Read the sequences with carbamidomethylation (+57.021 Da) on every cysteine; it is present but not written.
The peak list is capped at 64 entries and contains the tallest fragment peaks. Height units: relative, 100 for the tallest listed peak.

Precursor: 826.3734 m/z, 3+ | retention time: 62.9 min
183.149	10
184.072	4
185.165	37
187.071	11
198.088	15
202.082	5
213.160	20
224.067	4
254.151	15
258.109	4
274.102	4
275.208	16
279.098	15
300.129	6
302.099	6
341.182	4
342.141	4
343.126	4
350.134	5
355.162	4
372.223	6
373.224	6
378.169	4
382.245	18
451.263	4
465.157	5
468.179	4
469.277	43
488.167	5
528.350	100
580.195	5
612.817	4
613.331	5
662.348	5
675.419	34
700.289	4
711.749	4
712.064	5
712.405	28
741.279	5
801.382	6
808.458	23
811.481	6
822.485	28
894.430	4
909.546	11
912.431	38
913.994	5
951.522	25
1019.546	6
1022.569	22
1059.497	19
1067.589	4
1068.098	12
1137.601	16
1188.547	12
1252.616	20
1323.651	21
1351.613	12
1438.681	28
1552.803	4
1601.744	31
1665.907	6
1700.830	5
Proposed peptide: GTGSGGSDASVYDADDAEFFPGVKK
Estimated confidence: 0.99
Chemical formula: C107H157N27O41
Monoisotopic mass: 2476.1030 Da
Precursor mass error: -1.9 ppm
Taxon: Dreissena polymorpha
Marked peaks:
275.208 → y2
528.350 → y5
675.419 → y6
822.485 → y7
951.522 → y8
1022.569 → y9
1137.601 → y10
1252.616 → y11
1323.651 → y12
1438.681 → y13
1601.744 → y14
801.382 → y14^2
1700.830 → y15
894.430 → y16^2
1059.497 → y20^2
198.088 → b3-18
342.141 → b5-18
184.072 → internal-GSG-18
187.071 → internal-DA
202.082 → internal-GSG
254.151 → internal-PGV
274.102 → internal-SDA
279.098 → internal-YD
302.099 → internal-DAD
350.134 → internal-YDA
382.245 → internal-PGVK

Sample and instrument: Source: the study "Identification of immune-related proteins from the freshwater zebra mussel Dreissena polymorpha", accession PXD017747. The sample was taken from Dreissena polymorpha. The protease used was trypsin. Which instrument? Q Exactive HF.